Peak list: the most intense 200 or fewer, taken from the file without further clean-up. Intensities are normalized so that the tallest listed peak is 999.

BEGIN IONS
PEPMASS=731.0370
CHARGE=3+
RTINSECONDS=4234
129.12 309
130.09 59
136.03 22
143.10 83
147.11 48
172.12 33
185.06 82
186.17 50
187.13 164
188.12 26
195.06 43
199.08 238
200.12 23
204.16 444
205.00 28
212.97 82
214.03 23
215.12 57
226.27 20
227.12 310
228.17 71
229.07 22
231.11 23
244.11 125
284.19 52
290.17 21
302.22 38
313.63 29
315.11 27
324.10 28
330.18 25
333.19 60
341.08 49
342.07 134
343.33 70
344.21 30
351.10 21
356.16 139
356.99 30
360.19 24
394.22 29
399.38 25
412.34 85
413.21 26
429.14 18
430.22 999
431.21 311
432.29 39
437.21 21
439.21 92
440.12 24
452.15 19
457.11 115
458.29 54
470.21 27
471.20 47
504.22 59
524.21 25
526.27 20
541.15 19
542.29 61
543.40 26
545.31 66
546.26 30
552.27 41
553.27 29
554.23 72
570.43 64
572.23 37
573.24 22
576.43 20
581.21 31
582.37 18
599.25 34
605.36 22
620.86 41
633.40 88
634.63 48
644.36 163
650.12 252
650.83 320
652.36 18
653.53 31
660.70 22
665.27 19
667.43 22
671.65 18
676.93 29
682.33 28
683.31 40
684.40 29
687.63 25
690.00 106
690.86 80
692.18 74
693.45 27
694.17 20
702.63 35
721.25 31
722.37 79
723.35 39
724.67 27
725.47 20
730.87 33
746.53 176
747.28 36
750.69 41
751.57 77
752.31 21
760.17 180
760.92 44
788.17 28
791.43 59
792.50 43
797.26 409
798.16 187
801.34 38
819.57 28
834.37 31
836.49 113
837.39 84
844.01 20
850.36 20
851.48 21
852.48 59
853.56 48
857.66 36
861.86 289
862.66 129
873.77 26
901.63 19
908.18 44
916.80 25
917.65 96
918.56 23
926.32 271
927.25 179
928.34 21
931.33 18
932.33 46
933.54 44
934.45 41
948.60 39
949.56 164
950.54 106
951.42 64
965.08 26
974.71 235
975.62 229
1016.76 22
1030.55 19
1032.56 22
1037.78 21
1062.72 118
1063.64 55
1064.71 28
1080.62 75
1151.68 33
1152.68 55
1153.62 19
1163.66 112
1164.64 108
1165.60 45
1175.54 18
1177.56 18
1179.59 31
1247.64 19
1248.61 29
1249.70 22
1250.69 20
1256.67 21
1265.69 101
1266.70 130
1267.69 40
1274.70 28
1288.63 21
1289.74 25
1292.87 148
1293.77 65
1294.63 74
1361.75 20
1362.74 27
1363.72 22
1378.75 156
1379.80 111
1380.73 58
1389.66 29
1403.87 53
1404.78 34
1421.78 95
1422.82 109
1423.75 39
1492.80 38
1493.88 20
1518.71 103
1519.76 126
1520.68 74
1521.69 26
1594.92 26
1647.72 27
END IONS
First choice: GADPEETILNAFK[Methyl]VFDPEGK (0.90)
Calculated mass: 2190.0845 Da
Precursor mass error: +2.1 ppm
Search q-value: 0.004
Order not fixed by the main ion series: G1-A2, F12-K13, V14-F15
Matched peaks:
y1 +K 147.11
y2 +G 204.16
y3 +E 333.19
y4 +P 430.22
y5 +D 545.31
y7 +VF 791.43
y9 +FK[Methyl] 1080.62
y10 +A 1151.68
y11 +N 1265.69
y11(2+) 633.40
y12 +L 1378.75
y12(2+) 690.00
y13(2+) +I 746.53
y14(2+) +T 797.26
y15(2+) +E 861.86
y17(2+) +PE 974.71
y17(3+) 650.12
b2 +GA 129.12
b3 +D 244.11
b4 +P 341.08
b5 +E 470.21
b6 +E 599.25
y2-NH3 187.13
b6-H2O 581.21
y16(2+) or b9 926.32
y4 isotope 431.21
y5 isotope 546.26
y12 isotope 1379.80

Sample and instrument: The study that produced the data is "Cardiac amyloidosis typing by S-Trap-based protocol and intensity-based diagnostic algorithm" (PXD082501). Organism: Homo sapiens. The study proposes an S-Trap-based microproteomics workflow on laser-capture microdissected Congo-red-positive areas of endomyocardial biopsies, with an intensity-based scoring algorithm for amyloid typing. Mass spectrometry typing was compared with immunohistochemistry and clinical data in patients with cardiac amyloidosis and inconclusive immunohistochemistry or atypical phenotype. Conditions of this sample: material: endomyocardial biopsy, amyloid-rich microdissected area; clinical group: cardiac amyloidosis; extract: S-Trap tryptic digest. Proteolysis: trypsin. The instrument was Orbitrap Fusion, and the fragmentation method was HCD. Low-resolution MS/MS; allow 0.5 m/z on fragment masses.